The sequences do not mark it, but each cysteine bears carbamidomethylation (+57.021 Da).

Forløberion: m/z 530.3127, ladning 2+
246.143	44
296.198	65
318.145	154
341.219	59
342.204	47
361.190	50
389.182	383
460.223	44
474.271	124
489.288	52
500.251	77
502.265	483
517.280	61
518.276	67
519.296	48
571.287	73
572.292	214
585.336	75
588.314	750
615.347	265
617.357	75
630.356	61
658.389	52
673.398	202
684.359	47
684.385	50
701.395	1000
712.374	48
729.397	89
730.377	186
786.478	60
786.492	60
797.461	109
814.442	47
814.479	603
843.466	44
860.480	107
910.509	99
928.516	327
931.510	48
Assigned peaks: 246.143 (y2 +NL), 860.480 (y8), 931.510 (y9 +A), 517.280 (b5), 588.314 (b6 +A), 701.395 (b7 +I), 814.479 (b8 +L), 928.516 (b9 +N), 341.219 (y3-H2O), 342.204 (y3-NH3), 843.466 (y8-NH3), 500.251 (b5-NH3), 571.287 (b6-NH3), 684.359 (b7-NH3), 797.461 (b8-NH3), 910.509 (b9-H2O), 673.398 (a7), 786.478 (a8), 318.145 (int PGY), 389.182 (int APGY), 502.265 (int PGYAI), 615.347 (int PGYAIL)
Likeliest peptide: KAPGYAILNL (0.99)
Calculated mass: 1058.6124 Da
Error: -1.5 ppm
Explained intensity: 78%
Bond coverage: 7 of 9
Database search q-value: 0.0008
Source protein: TonB dependent receptor (CCNA_03615, A0A0H3CDK2)
Protein positions: 620-629
Taxon: Caulobacter vibrioides
Precursor neutral mass: 1058.611 Da
Termini: one end was not made by the enzyme
Order taken from the database: P3-Y5

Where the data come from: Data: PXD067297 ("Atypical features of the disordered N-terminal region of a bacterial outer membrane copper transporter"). The sample was obtained from Caulobacter vibrioides NA1000. Conditions of this sample: strain: NA1000; medium: PYE. Peptides were generated by digestion with trypsin. The mass spectrometer used for acquisition was timsTOF Pro.